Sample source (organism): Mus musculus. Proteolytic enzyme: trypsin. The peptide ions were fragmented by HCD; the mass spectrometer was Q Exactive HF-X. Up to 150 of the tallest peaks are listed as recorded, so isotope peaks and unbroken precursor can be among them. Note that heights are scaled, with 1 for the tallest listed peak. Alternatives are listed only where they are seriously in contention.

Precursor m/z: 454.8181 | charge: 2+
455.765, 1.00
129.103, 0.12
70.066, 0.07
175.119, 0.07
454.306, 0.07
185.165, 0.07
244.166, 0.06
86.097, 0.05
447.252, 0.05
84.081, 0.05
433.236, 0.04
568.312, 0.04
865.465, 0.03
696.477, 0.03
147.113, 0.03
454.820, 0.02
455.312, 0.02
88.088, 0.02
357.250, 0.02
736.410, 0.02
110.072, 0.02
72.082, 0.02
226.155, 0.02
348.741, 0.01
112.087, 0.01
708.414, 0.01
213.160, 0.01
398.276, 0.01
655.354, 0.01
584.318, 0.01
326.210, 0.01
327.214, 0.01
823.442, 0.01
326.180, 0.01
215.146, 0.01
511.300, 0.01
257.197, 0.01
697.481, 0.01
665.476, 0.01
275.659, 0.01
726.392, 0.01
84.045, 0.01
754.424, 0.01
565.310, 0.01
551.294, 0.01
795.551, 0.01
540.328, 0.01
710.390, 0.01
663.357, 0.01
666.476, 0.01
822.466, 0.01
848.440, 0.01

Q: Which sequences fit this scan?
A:
  LVKKPVPK (98%)

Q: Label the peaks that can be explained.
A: 70.07 Imm-P, 72.08 Imm-V, 84.08 Imm-K-NH3, 86.10 Imm-L/I, 129.10 y1-H2O, 147.11 y1, 185.17 a2, 213.16 b2, 226.16 y2-H2O, 244.17 y2, 326.21 y3-NH3, 348.74 y6 2+, 398.28 y7 2+, 454.82 precursor 2+, 665.48 b6, 666.48 b6 isotope, 696.48 y6, 697.48 y6 isotope, 795.55 y7

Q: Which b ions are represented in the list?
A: b2 and b6.

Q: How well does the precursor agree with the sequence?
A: Error -0.2 ppm vs. calculated m/z 454.8182.

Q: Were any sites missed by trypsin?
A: Missed cleavage count: 1; located after K3.

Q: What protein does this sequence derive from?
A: Arginine-glutamic acid dipeptide repeats protein (Rere, Q80TZ9), residues 383 to 390.